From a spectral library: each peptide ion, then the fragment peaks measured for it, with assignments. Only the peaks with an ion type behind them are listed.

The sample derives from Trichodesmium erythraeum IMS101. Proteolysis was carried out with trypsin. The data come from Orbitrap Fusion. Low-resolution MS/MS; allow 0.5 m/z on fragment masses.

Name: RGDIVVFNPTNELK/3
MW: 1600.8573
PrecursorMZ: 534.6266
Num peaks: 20
329.11 15 b3
351.17 11 y6++
442.22 56 b4
443.20 14 b4 iso1
503.29 7 y4
513.29 19 a5
541.28 100 b5
542.27 27 b5 iso1
604.36 15 y5
612.38 44 a6
640.38 80 b6
641.32 31 b6 iso1
683.35 8 y6-H2O
701.34 62 y6
702.34 22 y6 iso1
787.40 23 b7
788.41 13 b7 iso1
815.35 20 y7
816.35 8 y7 iso1
901.47 8 b8
Reliability: 0.99

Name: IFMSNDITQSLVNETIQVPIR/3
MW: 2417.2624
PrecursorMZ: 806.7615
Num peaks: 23
175.06 23 y1
233.20 36 a2
261.15 47 b2
368.17 21 y3-NH3
385.22 75 y3
386.26 18 y3 iso1
484.29 27 y4
560.21 16 b10-H2O++
612.39 94 y5
613.30 43 y5 iso1
641.25 16 y11++
708.21 21 b6
725.43 59 y6
726.44 29 y6 iso1
804.34 13 b7-NH3
826.49 88 y7
827.45 43 y7 iso1
955.45 32 y8
956.54 18 y8 iso1
1051.52 14 y9-H2O
1052.48 27 y9-NH3
1069.55 100 y9
1168.63 34 y10
Reliability: 0.99

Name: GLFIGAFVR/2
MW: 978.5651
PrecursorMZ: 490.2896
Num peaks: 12
143.10 26 a2
171.08 7 b2
175.07 13 y1
274.13 4 y2
318.08 9 b3
404.19 3 y3-NH3
421.26 4 y3
532.27 6 y5-NH3
549.26 100 y5
645.31 2 y6-NH3
662.36 35 y6
809.43 25 y7
Reliability: 0.99